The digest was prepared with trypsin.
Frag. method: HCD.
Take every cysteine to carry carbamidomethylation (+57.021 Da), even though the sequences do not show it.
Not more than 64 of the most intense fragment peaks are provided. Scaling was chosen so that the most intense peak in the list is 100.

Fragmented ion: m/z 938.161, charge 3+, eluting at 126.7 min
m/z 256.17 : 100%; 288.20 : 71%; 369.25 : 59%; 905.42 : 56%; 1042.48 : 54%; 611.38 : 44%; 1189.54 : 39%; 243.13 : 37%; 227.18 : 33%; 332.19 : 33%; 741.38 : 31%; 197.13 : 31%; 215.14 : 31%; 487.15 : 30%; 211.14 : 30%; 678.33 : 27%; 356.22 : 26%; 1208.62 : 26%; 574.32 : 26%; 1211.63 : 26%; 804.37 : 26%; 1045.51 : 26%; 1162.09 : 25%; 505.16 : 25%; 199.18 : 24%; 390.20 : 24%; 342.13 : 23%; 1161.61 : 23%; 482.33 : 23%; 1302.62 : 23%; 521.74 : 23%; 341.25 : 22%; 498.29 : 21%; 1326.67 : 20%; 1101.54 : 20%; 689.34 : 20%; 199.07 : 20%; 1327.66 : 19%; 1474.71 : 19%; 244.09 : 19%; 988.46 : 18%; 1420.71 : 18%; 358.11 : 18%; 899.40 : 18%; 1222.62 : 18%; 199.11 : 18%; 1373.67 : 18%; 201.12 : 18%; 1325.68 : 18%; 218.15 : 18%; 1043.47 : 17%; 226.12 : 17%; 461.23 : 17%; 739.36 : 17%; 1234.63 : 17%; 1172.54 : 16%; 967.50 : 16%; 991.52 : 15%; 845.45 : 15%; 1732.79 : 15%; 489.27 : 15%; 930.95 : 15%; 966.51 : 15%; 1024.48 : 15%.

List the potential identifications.
AAILLELIDKEETALFHTDDIENAK, probability 0.99

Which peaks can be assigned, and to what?
218.15  y2
332.19  y3
461.23  y4
574.32  y5
689.34  y6
804.37  y7
905.42  y8
1042.48  y9
521.74  y9++
1189.54  y10
1302.62  y11
1373.67  y12
1474.71  y13
1732.79  y15
930.95  y16++
988.46  y17++
1101.54  y19++
1222.62  y21++
256.17  b3
369.25  b4
482.33  b5
611.38  b6
201.12  y2-NH3
1024.48  y9-H2O
1172.54  y10-NH3
678.33  y12-H2O++
1326.67  y23-H2O++
341.25  a4
199.18  int IL-CO
215.14  int LE-CO
227.18  int IL
243.13  int LE
244.09  int EN
356.22  int LLE
Probable co-eluting peptide: DPELWGSVLLESNPYR (2+), giving b3 342.13, y8 991.52, y11 1234.63, y12 1420.71